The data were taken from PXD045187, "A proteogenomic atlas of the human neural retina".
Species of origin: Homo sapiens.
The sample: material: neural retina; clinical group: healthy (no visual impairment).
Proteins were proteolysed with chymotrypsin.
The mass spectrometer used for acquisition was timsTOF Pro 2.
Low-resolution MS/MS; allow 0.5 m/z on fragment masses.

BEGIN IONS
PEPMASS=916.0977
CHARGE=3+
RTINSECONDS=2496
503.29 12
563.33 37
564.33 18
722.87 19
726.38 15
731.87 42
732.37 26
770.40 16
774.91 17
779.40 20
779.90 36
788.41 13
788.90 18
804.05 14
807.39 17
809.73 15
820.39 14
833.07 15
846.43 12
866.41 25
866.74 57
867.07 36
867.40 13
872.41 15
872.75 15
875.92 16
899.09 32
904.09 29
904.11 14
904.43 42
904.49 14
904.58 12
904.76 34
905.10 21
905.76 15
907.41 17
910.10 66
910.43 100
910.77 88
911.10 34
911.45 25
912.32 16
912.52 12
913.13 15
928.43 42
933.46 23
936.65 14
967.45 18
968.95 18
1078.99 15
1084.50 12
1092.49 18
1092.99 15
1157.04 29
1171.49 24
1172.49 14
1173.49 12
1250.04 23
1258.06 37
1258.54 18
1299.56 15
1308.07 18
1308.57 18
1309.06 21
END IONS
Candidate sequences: {"AKTAFDDAIAELDTLNEDSYKDSTL": 0.99}
Formula: C118H184N28O47
Monoisotopic mass: 2745.2869 Da
Mass error: -5.7 ppm
Explained intensity: 24%
Protein: 14-3-3 protein gamma (YWHAG, P61981)
Protein positions: 197-221
Taxon: Homo sapiens
Precursor neutral mass: 2745.271 Da
Peak annotations:
  731.87 b14 2+
  928.43 y8
  563.33 y5
  1258.06 b23 2+
  1171.49 y10
  933.46 b9
  967.45 b18 2+
  1308.07 b24 2+
  1092.49 b20 2+
  564.33 y5 isotope
  807.39 y14 2+
  907.41 y16 2+
  726.38 y6
  820.39 b8
  1172.49 y10 isotope
  788.41 b15 2+